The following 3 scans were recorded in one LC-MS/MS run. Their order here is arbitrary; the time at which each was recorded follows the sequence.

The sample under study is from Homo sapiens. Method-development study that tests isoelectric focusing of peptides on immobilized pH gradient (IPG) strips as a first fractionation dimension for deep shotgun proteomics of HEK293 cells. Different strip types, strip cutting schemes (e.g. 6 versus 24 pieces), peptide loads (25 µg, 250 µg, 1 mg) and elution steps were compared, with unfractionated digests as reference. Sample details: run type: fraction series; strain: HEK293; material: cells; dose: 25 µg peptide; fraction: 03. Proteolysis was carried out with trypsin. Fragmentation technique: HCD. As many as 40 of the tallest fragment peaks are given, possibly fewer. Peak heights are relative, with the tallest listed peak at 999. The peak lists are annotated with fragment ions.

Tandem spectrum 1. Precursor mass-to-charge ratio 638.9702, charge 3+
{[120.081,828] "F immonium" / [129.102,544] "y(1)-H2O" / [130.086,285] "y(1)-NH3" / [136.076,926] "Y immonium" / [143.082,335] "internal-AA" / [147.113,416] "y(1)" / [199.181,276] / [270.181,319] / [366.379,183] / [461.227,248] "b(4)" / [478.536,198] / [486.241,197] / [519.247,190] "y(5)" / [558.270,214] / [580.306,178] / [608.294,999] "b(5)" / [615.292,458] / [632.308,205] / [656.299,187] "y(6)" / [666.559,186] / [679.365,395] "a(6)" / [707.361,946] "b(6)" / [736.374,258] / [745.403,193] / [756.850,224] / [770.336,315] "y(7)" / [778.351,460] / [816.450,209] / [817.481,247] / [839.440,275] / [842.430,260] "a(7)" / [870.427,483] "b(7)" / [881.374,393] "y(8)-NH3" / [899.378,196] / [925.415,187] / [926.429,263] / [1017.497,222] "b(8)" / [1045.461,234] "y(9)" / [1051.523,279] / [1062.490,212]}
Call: (carb)-RGFGFVYFQNHDAADK 99%
RT (min): 76.4

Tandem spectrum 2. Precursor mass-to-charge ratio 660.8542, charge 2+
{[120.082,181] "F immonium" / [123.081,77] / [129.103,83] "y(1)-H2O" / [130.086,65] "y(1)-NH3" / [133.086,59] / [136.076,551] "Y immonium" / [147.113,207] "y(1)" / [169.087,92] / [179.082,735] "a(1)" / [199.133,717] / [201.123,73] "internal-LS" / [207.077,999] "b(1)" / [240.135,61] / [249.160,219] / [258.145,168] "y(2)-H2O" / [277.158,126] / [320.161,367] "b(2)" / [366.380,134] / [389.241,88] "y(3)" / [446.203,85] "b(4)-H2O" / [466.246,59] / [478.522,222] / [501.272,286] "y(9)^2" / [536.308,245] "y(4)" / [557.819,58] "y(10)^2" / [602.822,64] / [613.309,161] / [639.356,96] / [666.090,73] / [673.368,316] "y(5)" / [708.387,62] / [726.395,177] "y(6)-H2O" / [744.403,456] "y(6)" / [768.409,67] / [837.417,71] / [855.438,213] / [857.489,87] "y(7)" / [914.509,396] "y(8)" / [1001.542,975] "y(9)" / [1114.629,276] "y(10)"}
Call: (carb)-YLSGIAHFLEK 99%
RT (min): 145.0

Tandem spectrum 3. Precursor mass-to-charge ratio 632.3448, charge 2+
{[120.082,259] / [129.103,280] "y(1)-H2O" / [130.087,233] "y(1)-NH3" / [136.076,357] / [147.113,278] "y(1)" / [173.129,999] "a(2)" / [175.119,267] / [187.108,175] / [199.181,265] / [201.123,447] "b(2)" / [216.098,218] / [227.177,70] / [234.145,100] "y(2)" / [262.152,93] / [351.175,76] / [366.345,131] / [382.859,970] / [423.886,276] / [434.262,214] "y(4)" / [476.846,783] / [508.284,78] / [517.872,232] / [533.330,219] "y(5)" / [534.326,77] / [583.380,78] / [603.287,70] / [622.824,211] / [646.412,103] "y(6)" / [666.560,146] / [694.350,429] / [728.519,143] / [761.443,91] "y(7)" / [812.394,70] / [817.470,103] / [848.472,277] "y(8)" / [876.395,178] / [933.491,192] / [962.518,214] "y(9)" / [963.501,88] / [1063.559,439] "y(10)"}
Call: SITNSDIVSISK 99%
RT (min): 45.9